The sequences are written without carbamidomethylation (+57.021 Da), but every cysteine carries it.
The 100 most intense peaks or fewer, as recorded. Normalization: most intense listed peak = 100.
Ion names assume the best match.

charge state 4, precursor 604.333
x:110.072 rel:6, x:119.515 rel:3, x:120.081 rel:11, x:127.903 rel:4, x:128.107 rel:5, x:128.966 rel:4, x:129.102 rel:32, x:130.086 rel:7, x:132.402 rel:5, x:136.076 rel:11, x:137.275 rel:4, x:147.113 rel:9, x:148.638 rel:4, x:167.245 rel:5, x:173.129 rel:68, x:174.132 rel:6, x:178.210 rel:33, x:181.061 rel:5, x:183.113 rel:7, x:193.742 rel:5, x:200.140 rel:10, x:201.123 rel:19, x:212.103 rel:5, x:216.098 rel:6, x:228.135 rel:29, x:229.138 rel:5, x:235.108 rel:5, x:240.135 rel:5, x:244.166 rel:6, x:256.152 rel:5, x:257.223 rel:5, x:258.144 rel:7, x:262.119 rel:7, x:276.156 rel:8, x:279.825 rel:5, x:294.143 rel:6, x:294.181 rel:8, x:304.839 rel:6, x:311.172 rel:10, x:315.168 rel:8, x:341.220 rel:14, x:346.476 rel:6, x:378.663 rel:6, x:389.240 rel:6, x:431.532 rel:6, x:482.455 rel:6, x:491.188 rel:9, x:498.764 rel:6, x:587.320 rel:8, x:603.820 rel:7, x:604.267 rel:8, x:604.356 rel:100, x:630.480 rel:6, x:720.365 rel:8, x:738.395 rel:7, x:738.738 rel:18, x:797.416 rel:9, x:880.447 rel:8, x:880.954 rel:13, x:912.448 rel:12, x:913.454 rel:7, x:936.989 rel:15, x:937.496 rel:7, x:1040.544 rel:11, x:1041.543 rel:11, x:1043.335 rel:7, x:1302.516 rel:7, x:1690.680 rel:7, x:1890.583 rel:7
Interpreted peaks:
  147.113 y1 +K
  276.156 y2 +E
  389.240 y3 +L
  797.416 y6 +FNF
  912.448 y7 +D
  1040.544 y8 +K
  880.447 y14++
  936.989 y15++ +L
  738.395 y18+++ +LNI
  201.123 b2 +SI
  129.102 y1-H2O
  130.086 y1-NH3
  258.144 y2-H2O
  1041.543 y17-H2O++
  183.113 b2-H2O
  173.129 a2
  341.220 internal ILN
  120.081 imm(F)
  136.076 imm(Y)
  174.132 a2 isotope
  738.738 y18+++ isotope
  880.954 y14++ isotope
  913.454 y7 isotope
  937.496 y15++ isotope
Potential peptides:
1. SILNILKEEGYIKDFNFLEK at M+1: 90%
Mods: none | Formula: C113H177N25O33 | Bonds covered: 9 of 19 | Neutral mass: 2413.303 Da (M+1 peak) | Stretches of unproven order: S1-I2, L3-I5, K7-I12, F15-F17

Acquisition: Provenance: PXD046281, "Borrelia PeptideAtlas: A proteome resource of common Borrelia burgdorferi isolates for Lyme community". Sample source (organism): Borreliella burgdorferi. Sample details: run type: fraction series; strain: B31-5A4; extract: total proteome, high pH reversed-phase fractionation; fraction: fraction 11.